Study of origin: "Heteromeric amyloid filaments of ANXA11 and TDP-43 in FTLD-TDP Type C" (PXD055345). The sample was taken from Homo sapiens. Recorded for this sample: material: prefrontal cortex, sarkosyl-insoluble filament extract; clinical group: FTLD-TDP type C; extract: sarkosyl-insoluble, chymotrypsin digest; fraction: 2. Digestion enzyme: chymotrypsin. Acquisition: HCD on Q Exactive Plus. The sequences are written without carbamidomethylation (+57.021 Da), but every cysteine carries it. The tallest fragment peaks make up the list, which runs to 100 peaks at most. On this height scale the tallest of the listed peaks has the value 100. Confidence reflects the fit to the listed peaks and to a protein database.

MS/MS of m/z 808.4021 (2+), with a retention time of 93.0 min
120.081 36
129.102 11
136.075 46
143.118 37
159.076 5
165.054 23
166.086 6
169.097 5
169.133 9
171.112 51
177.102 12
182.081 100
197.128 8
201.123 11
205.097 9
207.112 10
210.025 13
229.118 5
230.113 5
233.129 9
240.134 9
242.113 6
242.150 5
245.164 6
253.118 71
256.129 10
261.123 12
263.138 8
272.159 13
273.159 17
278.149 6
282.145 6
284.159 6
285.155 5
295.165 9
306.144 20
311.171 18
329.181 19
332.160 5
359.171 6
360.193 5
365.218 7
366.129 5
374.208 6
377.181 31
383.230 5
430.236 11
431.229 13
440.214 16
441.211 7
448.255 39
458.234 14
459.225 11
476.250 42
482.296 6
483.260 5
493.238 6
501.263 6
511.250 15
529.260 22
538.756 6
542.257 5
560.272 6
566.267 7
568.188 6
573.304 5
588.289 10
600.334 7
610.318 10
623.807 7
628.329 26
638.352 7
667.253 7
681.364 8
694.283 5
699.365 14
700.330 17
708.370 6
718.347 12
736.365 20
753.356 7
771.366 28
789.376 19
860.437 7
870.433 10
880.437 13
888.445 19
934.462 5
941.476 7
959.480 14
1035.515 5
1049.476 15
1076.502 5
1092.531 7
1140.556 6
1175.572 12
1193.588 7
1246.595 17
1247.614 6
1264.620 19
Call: AVTGFPYPTTGTAVAY - very high, 99%
Mods: none
Molecular formula: C76H110N16O23
Theoretical neutral mass: 1614.7930 Da
Explained intensity: 53%
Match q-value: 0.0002
Protein: RNA binding protein fox-1 homolog 3 (RBFOX3, A6NFN3)
Protein's organism: Homo sapiens
Observed mass: 1614.790 Da
Residues the ladder does not order: A1-V2, P8-T9
Peak assignments:
imm F: 120.081
imm Y: 136.075
a2: 143.118
internal-TG: 159.076
b2: 171.112
internal-GF-CO: 177.102
y1: 182.081
internal-VT: 201.123
internal-GF: 205.097
internal-GTA: 230.113
internal-PY-CO: 233.129
internal-AVA: 242.150
y2: 253.118
internal-PY: 261.123
b3: 272.159
internal-TGF: 306.144
b4-H2O: 311.171
b4: 329.181
a5: 448.255
b5-H2O: 458.234
internal-PYPT: 459.225
b5: 476.250
internal-PTTGTA: 529.260
internal-PYPTT: 560.272
b6: 573.304
a7: 708.370
b7: 736.365
y9: 880.437
b9: 934.462
b10: 1035.515
b11: 1092.531
y11: 1140.556
b12-H2O: 1175.572
b12: 1193.588
b13: 1264.620